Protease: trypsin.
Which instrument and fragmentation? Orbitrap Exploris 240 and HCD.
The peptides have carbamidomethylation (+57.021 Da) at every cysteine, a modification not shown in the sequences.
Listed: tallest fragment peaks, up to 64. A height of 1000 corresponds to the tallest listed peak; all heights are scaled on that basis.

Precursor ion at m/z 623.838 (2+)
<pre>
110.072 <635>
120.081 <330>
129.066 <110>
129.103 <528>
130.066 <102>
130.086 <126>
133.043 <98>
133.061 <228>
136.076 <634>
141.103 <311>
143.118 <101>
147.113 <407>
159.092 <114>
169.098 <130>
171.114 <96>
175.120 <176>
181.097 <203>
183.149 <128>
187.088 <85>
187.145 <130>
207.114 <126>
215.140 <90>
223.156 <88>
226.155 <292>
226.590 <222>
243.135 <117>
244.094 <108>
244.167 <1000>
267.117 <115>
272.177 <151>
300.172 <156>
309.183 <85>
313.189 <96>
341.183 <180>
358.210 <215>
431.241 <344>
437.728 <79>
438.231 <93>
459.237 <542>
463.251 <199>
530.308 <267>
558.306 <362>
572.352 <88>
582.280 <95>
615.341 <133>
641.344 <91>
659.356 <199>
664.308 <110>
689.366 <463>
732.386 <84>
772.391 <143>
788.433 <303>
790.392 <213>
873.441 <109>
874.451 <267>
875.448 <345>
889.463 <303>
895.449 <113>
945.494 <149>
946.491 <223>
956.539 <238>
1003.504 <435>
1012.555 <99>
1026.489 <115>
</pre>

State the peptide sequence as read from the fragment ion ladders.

The precursor appears at m/z 623.838 with charge 2+; its neutral mass is 1245.661 Da.

The y-ion series, read from the C-terminus, with a start of 19.018 (water plus a proton):
y1 147.113: +128.095 = K
y2 244.167: +97.054 = P
y3 358.210: +114.043 = N
y ion 689.366: +331.156 = unidentified residues
y ion 788.433: +99.067 = V
Step from the last y ion to MH+: 458.24 = unidentified residues

b ladder, starting at 1.007 for a proton, read from the N-terminus:
b ion 459.237: +458.230 = unidentified residues
b ion 558.306: +99.069 = V
b ion 659.356: +101.050 = T
b ion 790.392: +131.036 = M
b ion 889.463: +99.071 = V
b ion 1003.504: +114.041 = N
MH+ minus water minus the last b ion: 225.15 = perhaps K + P (order unknown)

Together the steps give <gap 458.230>VTMVNPK, with each open stretch written as its mass.

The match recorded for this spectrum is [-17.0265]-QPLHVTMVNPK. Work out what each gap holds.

[-17.0265]-QPLH weighs 458.228, for the gap of 458.230.
Whole peptide: calculated 1245.654 Da, measured 1245.661.

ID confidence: confident
Interpreted peaks: imm(H) 110.072; y1-H2O 129.103; y1-NH3 130.086; y1 147.113; a2 181.097; y2-H2O 226.155; y2 244.167; y3-NH3 341.183; y3 358.210; a4 431.241; b4 459.237; y8^2 463.251; a5 530.308; b5 558.306; b6-H2O 641.344; b6 659.356; y6 689.366; b7-H2O 772.391; y7 788.433; b7 790.392; b8 889.463; b9 1003.504